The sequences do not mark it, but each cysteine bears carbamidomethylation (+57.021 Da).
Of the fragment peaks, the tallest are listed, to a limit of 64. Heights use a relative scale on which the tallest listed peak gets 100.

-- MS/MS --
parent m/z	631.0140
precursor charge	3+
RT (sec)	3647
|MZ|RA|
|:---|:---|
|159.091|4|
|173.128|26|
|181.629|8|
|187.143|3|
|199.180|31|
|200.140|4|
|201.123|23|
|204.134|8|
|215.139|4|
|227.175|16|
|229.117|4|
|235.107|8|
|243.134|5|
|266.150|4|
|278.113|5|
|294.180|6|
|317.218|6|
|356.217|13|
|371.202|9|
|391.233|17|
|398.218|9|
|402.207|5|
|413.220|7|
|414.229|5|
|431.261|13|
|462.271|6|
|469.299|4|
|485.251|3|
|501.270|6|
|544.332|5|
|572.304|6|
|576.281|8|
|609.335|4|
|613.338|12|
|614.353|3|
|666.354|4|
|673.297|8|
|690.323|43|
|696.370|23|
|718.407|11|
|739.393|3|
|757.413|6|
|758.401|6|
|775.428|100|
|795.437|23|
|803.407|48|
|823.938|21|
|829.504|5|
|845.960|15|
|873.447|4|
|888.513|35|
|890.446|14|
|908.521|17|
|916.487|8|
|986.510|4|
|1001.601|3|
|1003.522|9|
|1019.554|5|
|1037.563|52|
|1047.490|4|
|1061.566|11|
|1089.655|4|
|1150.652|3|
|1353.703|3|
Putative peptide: VTPPAFYNIIGSSINIGK (0.99)
Monoisotopic mass: 1890.0251 Da | Precursor mass error: -2.6 ppm | Matched intensity: 44% | Cleavages seen: 9 of 17 | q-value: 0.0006 | Protein: Alpha-1,2-mannosyltransferase MNN5 (MNN5, P46982) | Residues: 278-295 | Taxon: Saccharomyces cerevisiae | Neutral mass: 1890.020 Da
Peak annotations:
173.128 → a2
201.123 → b2
204.134 → y2
266.150 → int PPA
317.218 → y3
413.220 → int PPAF
414.229 → y4-17
431.261 → y4
576.281 → int PPAFY
613.338 → b6
614.353 → y6-17
690.323 → int PPAFYN
718.407 → y7
757.413 → y8-18
775.428 → y8
845.960 → y16^2+
888.513 → y9
890.446 → b8
1001.601 → y10
1003.522 → b9

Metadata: Organism(s): Saccharomyces cerevisiae. Vacuole isolation from stationary-phase cells; digestion with the Preomics iST kit; label-free DDA on an Orbitrap Eclipse with FAIMS (-45/-65 V); Proteome Discoverer search against UniProt yeast, 1% FDR. Conditions of this sample: strain: BY4741; material: isolated vacuoles; genotype: vps35 deletion; time: stationary phase. The digestion used trypsin. MS instrument: Orbitrap Eclipse | fragmentation: HCD.